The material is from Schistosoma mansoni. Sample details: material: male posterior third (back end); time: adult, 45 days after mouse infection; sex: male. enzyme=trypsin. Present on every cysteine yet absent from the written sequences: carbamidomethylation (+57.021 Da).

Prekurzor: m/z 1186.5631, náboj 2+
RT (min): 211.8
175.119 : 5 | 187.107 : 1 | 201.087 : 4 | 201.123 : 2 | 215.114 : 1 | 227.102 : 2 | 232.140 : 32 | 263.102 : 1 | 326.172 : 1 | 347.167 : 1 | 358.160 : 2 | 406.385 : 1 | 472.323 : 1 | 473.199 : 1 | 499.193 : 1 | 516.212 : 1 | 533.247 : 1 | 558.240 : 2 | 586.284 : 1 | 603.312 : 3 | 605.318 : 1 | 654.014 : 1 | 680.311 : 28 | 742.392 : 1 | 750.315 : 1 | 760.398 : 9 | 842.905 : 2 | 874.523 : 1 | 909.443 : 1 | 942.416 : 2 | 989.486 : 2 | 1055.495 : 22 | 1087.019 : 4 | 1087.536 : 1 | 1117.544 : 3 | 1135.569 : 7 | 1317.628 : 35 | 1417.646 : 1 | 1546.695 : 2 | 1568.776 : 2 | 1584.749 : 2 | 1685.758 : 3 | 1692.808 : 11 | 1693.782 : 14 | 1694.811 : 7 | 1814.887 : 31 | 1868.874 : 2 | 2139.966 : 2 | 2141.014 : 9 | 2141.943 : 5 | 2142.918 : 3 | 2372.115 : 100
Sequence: AEIEDIREVFDLFDFWDGR - 0.99
Modifications: none; Chemical formula: C109H154N26O34; Theoretical neutral mass: 2371.1121 Da; Backbone bonds with an ion: 9 of 18; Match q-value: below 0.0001; Precursor neutral mass: 2371.112 Da; Order not shown by the fragments: A1-E2, I3-D5, I6-D11, F13-D14
Peak labels: y1 = 175.119 | y2 = 232.140 | y3 = 347.167 | y4 = 533.247 | y5 = 680.311 | y7 = 942.416 | y8 = 1055.495 | y14 = 1814.887 | b2 = 201.087 | b5 = 558.240 | b11 = 1317.628 | b14 = 1692.808 | y2-NH3 = 215.114 | y4-NH3 = 516.212 | prec = 2372.115 | int(FD) = 263.102 | int(IED) = 358.160